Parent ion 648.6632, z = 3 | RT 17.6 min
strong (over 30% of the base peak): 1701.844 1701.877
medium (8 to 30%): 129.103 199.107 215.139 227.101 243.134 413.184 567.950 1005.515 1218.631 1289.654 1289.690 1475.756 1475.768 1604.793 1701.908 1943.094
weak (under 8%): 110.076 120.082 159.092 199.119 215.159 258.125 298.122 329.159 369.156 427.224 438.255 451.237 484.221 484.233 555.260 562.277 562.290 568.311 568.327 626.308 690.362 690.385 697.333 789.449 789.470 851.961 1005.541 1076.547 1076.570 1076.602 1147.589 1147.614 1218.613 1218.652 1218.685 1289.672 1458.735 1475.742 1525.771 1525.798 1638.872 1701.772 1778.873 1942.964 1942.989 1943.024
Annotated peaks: 1701.844 [y(16)], 215.139 [a(2)], 567.950 [y(16)(3+)], 243.134 [b(2)], 413.184 [int(PEW)], 1005.515 [y(9)], 1604.793 [y(15)], 1218.631 [y(12)], 484.221 [int(PEWA)], 690.385 [y(6)], 555.260 [int(PEWAA)], 159.092 [immonium W], 789.449 [y(7)], 1147.589 [y(11)], 1475.742 [y(14)], 1458.735 [y(14)-NH3], 562.277 [y(5)], 1076.547 [y(10)], 329.159 [int(WAA)], 451.237 [y(8)-NH3(2+)], 1289.672 [y(13)]
Proposed sequence: LEPEWAAAASEVKEQTKG
Probability: 0.99
PTMs: none
Chemical formula: C85H134N22O30
Share of listed intensity explained: 46%
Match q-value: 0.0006
Residues whose order the peaks leave open: L1-E2, S10-E11, E14-G18

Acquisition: The biological material was derived from Homo sapiens. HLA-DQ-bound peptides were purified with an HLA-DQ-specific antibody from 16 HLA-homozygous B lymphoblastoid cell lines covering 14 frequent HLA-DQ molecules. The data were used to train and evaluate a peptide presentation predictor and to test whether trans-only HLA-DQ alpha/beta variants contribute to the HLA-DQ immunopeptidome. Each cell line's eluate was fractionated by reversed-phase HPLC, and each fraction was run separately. The sample: run type: fraction series; strain: IHW09090; material: HLA-homozygous B lymphoblastoid cells; medium: RPMI with 15% fetal bovine serum and sodium pyruvate; extract: HLA-DQ-bound peptides (SPVL3 antibody affinity eluate); fraction: RP-HPLC fraction 22. Was there a digestion step? No, the peptides were measured without protease treatment. The data come from TripleTOF 5600.